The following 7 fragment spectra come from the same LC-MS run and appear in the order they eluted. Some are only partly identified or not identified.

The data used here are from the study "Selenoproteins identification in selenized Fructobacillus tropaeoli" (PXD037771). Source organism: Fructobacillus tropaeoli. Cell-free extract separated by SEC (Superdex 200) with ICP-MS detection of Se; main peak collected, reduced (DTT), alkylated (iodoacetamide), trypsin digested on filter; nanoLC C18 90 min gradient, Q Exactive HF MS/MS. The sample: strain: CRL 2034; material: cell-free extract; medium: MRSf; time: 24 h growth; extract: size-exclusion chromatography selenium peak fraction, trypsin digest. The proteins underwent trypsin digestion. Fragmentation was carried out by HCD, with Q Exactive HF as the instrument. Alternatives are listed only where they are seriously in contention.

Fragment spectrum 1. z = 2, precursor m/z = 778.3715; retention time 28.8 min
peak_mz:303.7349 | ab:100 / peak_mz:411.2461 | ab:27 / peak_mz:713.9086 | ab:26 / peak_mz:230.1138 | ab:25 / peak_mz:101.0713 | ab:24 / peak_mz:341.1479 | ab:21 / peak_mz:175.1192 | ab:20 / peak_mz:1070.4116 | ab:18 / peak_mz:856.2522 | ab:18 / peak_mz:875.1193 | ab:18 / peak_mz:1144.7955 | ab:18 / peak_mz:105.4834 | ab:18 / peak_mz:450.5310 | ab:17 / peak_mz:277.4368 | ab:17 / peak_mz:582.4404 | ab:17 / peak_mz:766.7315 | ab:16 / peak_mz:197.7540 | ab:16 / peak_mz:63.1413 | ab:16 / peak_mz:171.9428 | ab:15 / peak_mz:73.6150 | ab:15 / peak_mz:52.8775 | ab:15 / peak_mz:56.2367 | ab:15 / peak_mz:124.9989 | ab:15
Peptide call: QTQEELTAEDHVR, 0.90
Mods: none; Bond coverage: 3 of 12; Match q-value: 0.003; Order not fixed by the main ion series: Q1-T2, Q3-D10, H11-V12
What each peak is: 175.1192 y1, 411.2461 y3, 230.1138 b2, 341.1479 b3-NH3, 101.0713 a1

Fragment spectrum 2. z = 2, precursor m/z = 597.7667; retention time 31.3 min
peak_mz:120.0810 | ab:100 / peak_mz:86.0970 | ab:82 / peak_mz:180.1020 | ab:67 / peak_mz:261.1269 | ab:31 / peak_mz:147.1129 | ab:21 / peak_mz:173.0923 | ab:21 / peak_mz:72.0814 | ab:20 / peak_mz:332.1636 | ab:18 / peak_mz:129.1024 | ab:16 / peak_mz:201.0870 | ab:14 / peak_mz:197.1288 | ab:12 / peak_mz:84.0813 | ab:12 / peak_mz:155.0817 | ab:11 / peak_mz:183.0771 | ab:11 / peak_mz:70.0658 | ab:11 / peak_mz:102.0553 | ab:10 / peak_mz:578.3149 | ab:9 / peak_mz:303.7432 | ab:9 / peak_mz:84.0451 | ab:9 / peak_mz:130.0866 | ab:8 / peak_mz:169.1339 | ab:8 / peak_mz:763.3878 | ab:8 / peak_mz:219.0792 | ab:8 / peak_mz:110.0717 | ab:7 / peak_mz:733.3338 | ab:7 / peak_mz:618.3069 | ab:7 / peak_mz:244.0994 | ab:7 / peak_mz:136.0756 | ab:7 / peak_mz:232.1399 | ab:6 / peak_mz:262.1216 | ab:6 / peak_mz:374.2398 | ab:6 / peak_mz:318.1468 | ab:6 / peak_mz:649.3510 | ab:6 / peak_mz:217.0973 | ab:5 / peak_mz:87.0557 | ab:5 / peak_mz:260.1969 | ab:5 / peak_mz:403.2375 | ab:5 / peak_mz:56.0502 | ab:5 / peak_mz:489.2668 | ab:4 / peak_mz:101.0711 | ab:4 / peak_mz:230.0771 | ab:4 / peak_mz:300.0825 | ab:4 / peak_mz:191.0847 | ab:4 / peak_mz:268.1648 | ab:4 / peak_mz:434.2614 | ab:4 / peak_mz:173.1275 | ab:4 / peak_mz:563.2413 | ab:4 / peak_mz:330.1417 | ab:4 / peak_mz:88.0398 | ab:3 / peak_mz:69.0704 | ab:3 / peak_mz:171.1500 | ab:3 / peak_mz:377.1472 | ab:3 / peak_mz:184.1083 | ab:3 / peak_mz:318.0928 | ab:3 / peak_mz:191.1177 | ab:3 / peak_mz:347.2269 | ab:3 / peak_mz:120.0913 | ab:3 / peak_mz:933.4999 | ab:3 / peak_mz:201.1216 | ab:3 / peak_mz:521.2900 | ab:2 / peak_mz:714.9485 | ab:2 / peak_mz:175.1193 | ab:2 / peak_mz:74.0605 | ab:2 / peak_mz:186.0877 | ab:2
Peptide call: EAFNDEDNIK, 0.99
Mods: none; Bond coverage: 7 of 9; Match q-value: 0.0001; Order not fixed by the main ion series: E1-A2, F3-N4
What each peak is: 147.1129 y1, 260.1969 y2, 374.2398 y3, 489.2668 y4, 618.3069 y5, 733.3338 y6, 201.0870 b2, 129.1024 y1-H2O, 130.0866 y1-NH3, 183.0771 b2-H2O, 330.1417 b3-H2O, 102.0553 a1, 173.0923 a2, 230.0771 int(ND), 377.1472 int(FND), 84.0451 imm E-H2O, 84.0813 imm K-NH3, 86.0970 imm L/I, 87.0557 imm N, 88.0398 imm D, 120.0810 imm F
Looks chimeric with: IM(ox)AVNAGSSSLK/2 at m/z 597.31, with 261.1269 b2, 332.1636 b3, 347.2269 y3, 434.2614 y4, 521.2900 y5, 578.3149 y6, 649.3510 y7, 933.4999 y10

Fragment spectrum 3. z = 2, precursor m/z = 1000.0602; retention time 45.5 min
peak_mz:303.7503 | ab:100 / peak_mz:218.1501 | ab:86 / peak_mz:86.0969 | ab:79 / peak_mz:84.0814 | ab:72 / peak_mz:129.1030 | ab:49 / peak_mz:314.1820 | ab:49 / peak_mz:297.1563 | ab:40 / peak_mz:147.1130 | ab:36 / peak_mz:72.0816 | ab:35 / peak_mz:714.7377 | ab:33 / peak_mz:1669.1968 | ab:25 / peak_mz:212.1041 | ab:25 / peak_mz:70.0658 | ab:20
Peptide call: KGQPVLLGTGSVESSELVAK, 0.60
What each peak is: 147.1130 y1, 218.1501 y2, 314.1820 b3, 129.1030 y1-H2O, 297.1563 b3-NH3, 70.0658 imm P, 72.0816 imm V, 84.0814 imm K-NH3, 86.0969 imm L/I

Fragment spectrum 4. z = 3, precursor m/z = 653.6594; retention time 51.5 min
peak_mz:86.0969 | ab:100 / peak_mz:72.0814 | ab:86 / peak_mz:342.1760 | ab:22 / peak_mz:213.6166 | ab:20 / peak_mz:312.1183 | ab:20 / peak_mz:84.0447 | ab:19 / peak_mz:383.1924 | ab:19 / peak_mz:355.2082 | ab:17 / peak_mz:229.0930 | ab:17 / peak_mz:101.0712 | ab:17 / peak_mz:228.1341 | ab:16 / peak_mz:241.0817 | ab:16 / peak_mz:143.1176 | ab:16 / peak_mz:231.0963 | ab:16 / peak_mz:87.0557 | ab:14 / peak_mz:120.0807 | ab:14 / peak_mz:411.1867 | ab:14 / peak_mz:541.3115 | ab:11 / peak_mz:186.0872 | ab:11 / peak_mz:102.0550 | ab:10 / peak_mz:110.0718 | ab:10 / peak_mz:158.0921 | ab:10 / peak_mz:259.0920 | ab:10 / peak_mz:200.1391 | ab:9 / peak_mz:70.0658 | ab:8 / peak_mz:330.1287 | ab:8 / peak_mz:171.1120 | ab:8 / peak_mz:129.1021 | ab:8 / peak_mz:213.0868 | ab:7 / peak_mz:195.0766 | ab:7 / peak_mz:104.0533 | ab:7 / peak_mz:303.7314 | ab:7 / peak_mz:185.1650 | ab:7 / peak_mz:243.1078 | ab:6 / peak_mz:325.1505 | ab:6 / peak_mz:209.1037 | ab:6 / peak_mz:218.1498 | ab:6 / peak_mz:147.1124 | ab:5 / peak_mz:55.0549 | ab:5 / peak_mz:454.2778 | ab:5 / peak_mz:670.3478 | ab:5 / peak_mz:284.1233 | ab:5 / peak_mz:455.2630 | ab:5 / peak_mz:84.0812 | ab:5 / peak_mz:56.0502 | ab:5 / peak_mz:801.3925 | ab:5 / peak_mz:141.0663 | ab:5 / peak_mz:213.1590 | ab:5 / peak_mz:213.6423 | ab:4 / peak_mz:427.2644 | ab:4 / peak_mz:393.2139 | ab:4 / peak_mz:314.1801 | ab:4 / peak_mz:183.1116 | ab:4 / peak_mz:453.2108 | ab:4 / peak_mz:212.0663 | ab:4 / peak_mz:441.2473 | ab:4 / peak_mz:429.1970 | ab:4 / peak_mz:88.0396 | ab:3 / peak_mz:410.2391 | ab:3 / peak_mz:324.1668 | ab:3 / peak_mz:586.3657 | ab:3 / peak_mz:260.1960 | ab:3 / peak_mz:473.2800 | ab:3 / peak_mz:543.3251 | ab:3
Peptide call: EEAVLNNIQFMESVHAK, 0.99
Mods: none; Bond coverage: 10 of 16; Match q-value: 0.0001; Order not fixed by the main ion series: L5-F10
What each peak is: 147.1124 y1, 218.1498 y2, 355.2082 y3, 454.2778 y4, 541.3115 y5, 670.3478 y6, 801.3925 y7, 259.0920 b2, 330.1287 b3, 429.1970 b4, 129.1021 y1-H2O, 200.1391 y2-H2O, 241.0817 b2-H2O, 312.1183 b3-H2O, 411.1867 b4-H2O, 102.0550 a1, 231.0963 a2, 143.1176 int(AV-CO), 171.1120 int(AV), 185.1650 int(VL-CO), 209.1037 int(HA), 213.1590 int(VL), 228.1341 int(LN), 229.0930 int(NN), 324.1668 int(SVH), 342.1760 int(LNN), 441.2473 int(VLNN), 453.2108 int(ESVH), 455.2630 int(LNNI), 72.0814 imm V, 84.0447 imm E-H2O, 84.0812 imm K-NH3, 86.0969 imm L/I, 87.0557 imm N, 101.0712 imm Q, 104.0533 imm M, 110.0718 imm H, 120.0807 imm F

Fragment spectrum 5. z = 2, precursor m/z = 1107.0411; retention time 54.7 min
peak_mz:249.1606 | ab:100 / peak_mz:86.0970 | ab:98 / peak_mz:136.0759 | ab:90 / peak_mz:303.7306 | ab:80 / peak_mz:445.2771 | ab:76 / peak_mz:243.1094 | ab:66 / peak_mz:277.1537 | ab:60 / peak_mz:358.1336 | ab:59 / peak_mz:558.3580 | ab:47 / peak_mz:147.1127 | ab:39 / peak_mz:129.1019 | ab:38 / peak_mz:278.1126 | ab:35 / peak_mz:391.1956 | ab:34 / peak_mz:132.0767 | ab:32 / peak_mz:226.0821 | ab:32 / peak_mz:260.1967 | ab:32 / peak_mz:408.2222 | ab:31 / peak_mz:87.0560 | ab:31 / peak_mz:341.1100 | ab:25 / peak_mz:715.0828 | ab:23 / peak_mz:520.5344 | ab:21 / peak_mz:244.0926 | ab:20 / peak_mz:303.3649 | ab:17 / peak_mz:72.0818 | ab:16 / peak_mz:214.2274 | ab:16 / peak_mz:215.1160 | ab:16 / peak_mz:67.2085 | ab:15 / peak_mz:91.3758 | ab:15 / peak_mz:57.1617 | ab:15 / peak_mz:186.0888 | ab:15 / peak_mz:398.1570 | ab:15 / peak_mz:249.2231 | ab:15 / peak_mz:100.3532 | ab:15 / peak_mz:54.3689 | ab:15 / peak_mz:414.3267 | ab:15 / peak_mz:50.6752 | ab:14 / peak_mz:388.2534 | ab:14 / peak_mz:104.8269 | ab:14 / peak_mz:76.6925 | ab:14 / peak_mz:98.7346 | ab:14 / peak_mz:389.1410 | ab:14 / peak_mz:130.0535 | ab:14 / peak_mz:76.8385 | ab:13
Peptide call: LYNQDSGTITFDGQDLGQLK, 0.90
Mods: none; Bond coverage: 7 of 19; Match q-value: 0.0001; Order not fixed by the main ion series: L1-Y2, Q4-D15
What each peak is: 147.1127 y1, 260.1967 y2, 388.2534 y3, 445.2771 y4, 558.3580 y5, 277.1537 b2, 391.1956 b3, 129.1019 y1-H2O, 249.1606 a2, 243.1094 int(NQ), 244.0926 int(QD), 278.1126 int(YN), 358.1336 int(NQD), 86.0970 imm L/I, 87.0560 imm N, 136.0759 imm Y

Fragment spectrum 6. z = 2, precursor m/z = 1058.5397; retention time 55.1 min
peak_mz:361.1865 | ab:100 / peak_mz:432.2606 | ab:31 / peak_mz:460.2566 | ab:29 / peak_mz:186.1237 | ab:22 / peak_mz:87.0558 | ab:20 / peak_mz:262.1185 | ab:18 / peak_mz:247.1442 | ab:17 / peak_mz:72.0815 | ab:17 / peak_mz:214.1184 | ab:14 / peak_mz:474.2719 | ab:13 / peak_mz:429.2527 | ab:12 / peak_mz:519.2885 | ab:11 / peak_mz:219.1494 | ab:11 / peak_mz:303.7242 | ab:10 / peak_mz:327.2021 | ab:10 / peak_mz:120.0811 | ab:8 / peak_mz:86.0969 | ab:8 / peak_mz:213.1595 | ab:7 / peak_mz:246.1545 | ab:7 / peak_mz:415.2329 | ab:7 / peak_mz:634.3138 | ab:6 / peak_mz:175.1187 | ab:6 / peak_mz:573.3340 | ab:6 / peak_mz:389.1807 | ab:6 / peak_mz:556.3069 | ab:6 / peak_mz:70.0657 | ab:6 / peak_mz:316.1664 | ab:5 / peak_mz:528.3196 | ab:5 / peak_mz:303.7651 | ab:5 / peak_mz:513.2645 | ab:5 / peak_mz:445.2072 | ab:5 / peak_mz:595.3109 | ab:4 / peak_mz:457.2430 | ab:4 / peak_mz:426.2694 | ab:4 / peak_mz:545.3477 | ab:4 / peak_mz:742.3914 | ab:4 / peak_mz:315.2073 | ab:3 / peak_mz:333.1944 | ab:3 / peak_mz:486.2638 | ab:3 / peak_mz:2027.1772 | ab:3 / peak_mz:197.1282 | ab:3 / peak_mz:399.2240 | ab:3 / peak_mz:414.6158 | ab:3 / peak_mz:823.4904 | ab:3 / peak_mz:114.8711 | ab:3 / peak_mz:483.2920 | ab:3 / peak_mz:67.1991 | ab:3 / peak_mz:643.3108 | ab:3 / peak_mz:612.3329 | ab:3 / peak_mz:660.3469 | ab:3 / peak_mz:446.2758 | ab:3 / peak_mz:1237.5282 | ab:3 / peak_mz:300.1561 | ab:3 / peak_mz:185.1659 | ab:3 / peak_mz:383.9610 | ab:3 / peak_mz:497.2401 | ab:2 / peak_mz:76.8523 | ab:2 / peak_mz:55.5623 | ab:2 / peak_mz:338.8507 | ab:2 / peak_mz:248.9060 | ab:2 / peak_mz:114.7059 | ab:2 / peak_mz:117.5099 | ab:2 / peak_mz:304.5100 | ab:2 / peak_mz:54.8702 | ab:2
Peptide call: VFNVLGEPVDNAGAVDSSVAR, 0.90
Mods: none; Bond coverage: 9 of 20; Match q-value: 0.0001; Order not fixed by the main ion series: V1-F2, G6-V15, S18-V19
What each peak is: 175.1187 y1, 246.1545 y2, 432.2606 y4, 519.2885 y5, 634.3138 y6, 247.1442 b2, 361.1865 b3, 460.2566 b4, 573.3340 b5, 415.2329 y4-NH3, 556.3069 b5-NH3, 219.1494 a2, 333.1944 a3, 545.3477 a5, 185.1659 int(VL-CO), 186.1237 int(NV-CO), 197.1282 int(PV), 213.1595 int(VL), 214.1184 int(NV), 262.1185 int(FN), 300.1561 int(LGE), 327.2021 int(NVL), 399.2240 int(VLGE), 474.2719 int(FNVL), 70.0657 imm P, 72.0815 imm V, 86.0969 imm L/I, 87.0558 imm N, 120.0811 imm F

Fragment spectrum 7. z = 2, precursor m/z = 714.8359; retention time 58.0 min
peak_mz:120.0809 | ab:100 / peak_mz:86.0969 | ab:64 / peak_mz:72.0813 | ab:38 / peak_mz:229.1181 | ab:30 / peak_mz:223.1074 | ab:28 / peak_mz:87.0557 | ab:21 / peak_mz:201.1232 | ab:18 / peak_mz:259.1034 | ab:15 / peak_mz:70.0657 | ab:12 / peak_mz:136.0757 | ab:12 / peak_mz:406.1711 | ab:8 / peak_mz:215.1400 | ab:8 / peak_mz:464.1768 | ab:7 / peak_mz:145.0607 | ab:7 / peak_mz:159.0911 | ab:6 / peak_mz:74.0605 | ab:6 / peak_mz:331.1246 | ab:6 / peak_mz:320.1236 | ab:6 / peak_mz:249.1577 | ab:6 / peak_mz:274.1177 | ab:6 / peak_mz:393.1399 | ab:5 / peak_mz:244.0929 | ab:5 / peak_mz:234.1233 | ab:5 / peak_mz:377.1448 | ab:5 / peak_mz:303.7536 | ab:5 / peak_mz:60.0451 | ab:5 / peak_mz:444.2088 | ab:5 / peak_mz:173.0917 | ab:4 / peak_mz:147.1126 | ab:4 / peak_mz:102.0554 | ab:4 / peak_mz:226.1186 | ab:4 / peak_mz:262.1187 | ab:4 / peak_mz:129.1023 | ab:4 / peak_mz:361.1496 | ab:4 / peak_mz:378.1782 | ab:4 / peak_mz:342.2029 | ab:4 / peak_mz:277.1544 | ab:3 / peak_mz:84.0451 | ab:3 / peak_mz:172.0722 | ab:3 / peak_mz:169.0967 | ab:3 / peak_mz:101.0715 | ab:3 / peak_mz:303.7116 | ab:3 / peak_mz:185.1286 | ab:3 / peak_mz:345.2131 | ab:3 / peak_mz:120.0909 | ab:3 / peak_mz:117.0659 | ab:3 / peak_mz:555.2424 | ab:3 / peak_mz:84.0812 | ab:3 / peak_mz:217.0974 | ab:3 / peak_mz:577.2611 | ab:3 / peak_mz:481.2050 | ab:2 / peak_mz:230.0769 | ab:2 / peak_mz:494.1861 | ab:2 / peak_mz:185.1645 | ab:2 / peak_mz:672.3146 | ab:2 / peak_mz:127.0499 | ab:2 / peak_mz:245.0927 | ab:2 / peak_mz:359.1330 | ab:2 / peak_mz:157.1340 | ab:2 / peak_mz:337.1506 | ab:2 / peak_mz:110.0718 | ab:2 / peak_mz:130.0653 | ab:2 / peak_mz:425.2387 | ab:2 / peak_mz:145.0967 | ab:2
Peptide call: VELTNDYISGNFG, 0.99
Mods: none; Bond coverage: 6 of 12; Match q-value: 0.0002; Order not fixed by the main ion series: V1-E2, T4-D6, Y7-I8, S9-G10, F12-G13
What each peak is: 223.1074 y2, 337.1506 y3, 481.2050 y5, 229.1181 b2, 342.2029 b3, 672.3146 b6, 320.1236 y3-NH3, 377.1448 y4-NH3, 464.1768 y5-NH3, 577.2611 y6-NH3, 425.2387 b4-H2O, 201.1232 a2, 117.0659 int(SG-CO), 127.0499 int(SG-H2O), 145.0607 int(SG), 172.0722 int(GN), 215.1400 int(LT), 230.0769 int(ND), 234.1233 int(NF-CO), 249.1577 int(YI-CO), 259.1034 int(SGN), 262.1187 int(NF), 277.1544 int(YI), 331.1246 int(TND), 393.1399 int(NDY), 406.1711 int(SGNF), 444.2088 int(LTND), 494.1861 int(TNDY), 60.0451 imm S, 72.0813 imm V, 74.0605 imm T, 84.0451 imm E-H2O, 86.0969 imm L/I, 87.0557 imm N, 102.0554 imm E, 120.0809 imm F, 136.0757 imm Y